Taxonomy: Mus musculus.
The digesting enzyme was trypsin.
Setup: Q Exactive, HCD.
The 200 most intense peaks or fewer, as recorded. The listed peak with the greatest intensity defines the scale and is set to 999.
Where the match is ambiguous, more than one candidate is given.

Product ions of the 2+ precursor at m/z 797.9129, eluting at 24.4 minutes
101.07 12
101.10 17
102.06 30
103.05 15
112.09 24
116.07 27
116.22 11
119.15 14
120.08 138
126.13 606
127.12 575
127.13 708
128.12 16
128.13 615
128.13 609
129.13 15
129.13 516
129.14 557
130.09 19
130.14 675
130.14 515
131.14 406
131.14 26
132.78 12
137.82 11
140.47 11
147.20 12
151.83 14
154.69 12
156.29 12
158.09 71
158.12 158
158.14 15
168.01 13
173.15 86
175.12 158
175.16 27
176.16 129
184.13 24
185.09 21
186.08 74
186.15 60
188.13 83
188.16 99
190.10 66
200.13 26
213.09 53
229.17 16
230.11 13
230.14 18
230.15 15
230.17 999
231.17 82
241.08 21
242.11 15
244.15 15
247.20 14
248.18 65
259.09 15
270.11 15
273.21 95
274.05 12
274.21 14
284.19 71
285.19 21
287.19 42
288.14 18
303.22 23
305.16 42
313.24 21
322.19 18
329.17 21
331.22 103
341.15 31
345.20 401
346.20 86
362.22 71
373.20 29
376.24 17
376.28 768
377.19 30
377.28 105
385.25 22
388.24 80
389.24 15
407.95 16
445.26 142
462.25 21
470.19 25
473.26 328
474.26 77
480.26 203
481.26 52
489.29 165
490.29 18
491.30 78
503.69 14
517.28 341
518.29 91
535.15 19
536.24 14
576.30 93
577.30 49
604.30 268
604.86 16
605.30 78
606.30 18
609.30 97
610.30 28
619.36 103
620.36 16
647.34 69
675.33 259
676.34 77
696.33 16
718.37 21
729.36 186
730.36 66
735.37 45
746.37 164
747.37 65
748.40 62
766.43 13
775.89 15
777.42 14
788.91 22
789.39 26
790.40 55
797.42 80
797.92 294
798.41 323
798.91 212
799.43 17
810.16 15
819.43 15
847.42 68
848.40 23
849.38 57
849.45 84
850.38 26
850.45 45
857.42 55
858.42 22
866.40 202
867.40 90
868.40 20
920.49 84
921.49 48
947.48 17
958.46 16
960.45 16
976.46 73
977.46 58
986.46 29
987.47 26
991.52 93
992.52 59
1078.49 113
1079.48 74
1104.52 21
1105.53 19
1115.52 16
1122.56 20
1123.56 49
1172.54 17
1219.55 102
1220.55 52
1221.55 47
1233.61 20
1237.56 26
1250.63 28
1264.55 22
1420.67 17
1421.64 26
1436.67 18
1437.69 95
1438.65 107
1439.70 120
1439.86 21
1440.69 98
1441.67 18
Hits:
* (+229.16)-DQMAATEQDK(+229.16) [0.99]
Modified residues: a TMT 6/10/11-plex tag on the N-terminus and a TMT 6/10/11-plex tag on K10; Calculated mass: 1593.8074 Da; Intensity explained: 65%; Bond coverage: 9 of 9; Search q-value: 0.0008
Marked peaks: 230.17 -> tag ion, 376.28 -> y1, 127.13 -> reporter, 130.14 -> reporter, 128.13 -> reporter, 128.13 -> reporter, 126.13 -> reporter, 127.12 -> reporter, 129.14 -> reporter, 129.13 -> reporter, 130.14 -> reporter, 131.14 -> reporter, 345.20 -> b1, 473.26 -> b2, 797.92 -> p++, 604.30 -> b3, 675.33 -> b4, 746.37 -> b5, 445.26 -> a2, 377.28 -> y1 iso1, 619.36 -> y3, 1219.55 -> b9, 576.30 -> a3, 991.52 -> y7, 346.20 -> b1 iso1, 920.49 -> y6, 849.45 -> y5, 231.17 -> tag ion iso1, 491.30 -> y2, 605.30 -> b3 iso1, 676.34 -> b4 iso1, 474.26 -> b2 iso1, 976.46 -> b7, 647.34 -> a4, 847.42 -> b6, 747.37 -> b5 iso1, 748.40 -> y4, 992.52 -> y7 iso1, 977.46 -> b7 iso1, 1220.55 -> b9 iso1, 577.30 -> a3 iso1, 921.49 -> y6 iso1, 1221.55 -> b9 iso2, 850.45 -> y5 iso1, 102.06 -> imm(E), 1250.63 -> y9, 131.14 -> reporter, 788.91 -> p-H2O++, 718.37 -> a5, 1104.52 -> b8, 1233.61 -> y9-NH3, 1122.56 -> y8, 1105.53 -> b8 iso1, 606.30 -> b3 iso2, 620.36 -> y3 iso1, 128.12 -> reporter, 129.13 -> reporter, 819.43 -> a6, 101.07 -> imm(Q)